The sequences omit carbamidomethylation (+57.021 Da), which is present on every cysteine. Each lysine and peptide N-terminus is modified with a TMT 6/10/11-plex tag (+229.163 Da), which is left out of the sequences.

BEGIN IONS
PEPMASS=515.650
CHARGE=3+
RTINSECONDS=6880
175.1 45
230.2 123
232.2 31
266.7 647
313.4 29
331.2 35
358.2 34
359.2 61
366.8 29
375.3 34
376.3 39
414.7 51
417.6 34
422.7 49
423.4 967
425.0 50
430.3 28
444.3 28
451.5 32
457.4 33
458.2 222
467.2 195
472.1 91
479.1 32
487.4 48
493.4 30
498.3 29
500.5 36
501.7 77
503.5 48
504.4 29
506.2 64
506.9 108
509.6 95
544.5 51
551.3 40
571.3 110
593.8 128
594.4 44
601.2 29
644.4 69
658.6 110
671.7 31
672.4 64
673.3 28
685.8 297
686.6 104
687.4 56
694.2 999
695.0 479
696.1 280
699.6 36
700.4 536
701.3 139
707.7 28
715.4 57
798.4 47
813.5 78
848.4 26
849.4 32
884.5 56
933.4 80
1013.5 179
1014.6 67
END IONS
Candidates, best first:
- EVIEIAEKR, probability 99%
PTMs: only the fixed ones
Chemical formula: C63[13C]8H123N15[15N]2O20
Calculated monoisotopic mass: 1543.9339 Da
Explained intensity: 49%
Cleavages seen: 8 of 8
Taxon: Rattus norvegicus
Residues whose order the peaks leave open: none
Matched peaks:
175.1  y1
266.7  y2^2
366.8  y4^2
423.4  y5^2
544.5  y7^2
593.8  y8^2
359.2  b1
458.2  b2
571.3  b3
700.4  b4
813.5  b5
884.5  b6
1013.5  b7
685.8  b8^2
644.4  y3-NH3
430.3  a2
509.6  parent-H2O^3
701.3  b4 isotope
1014.6  b7 isotope

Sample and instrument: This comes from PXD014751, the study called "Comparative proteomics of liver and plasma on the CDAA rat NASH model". Sample origin: Rattus norvegicus. Recorded for this sample: strain: Han Wistar (RjHan:WI); time: 12 weeks on diet; diet: CDAA and CSAA animals mixed in one TMT plex. Proteins were proteolysed with trypsin. Data were collected with CID fragmentation on Orbitrap Fusion Lumos. Fragments were measured at unit resolution, so match them within 0.5 m/z.